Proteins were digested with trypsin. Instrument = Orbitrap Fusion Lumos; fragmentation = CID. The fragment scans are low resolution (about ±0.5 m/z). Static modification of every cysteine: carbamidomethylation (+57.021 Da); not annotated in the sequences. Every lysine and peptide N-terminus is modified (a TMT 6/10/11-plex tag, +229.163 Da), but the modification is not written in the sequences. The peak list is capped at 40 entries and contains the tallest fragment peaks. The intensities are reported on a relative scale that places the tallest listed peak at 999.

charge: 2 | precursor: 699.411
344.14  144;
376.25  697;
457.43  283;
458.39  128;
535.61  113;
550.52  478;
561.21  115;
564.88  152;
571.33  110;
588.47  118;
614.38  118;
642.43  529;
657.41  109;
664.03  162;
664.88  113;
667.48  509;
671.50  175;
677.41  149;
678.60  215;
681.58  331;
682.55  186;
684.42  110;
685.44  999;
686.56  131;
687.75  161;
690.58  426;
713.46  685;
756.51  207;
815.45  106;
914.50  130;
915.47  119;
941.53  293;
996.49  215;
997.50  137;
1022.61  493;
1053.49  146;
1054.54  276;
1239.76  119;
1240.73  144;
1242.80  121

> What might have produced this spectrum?
NLGGAAPPDK (99%)

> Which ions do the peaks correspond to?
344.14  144 b1;
376.25  697 y1;
457.43  283 b2;
458.39  128 n/a;
535.61  113 n/a;
550.52  478 n/a;
561.21  115 n/a;
564.88  152 n/a;
571.33  110 b4;
588.47  118 y3;
614.38  118 a5;
642.43  529 b5;
657.41  109 n/a;
664.03  162 n/a;
664.88  113 n/a;
667.48  509 y4-18;
671.50  175 n/a;
677.41  149 n/a;
678.60  215 n/a;
681.58  331 n/a;
682.55  186 n/a;
684.42  110 n/a;
685.44  999 y4;
686.56  131 y4 iso1;
687.75  161 n/a;
690.58  426 precursor-18^2+;
713.46  685 b6;
756.51  207 y5;
815.45  106 n/a;
914.50  130 n/a;
915.47  119 n/a;
941.53  293 y8;
996.49  215 n/a;
997.50  137 n/a;
1022.61  493 b9;
1053.49  146 n/a;
1054.54  276 y9;
1239.76  119 n/a;
1240.73  144 n/a;
1242.80  121 n/a

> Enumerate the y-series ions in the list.
y1, y3, y4, y5, y8 and y9.

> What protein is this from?
N-acetylated-alpha-linked acidic dipeptidase 2 (Naalad2, Q9CZR2), residues 298 to 307.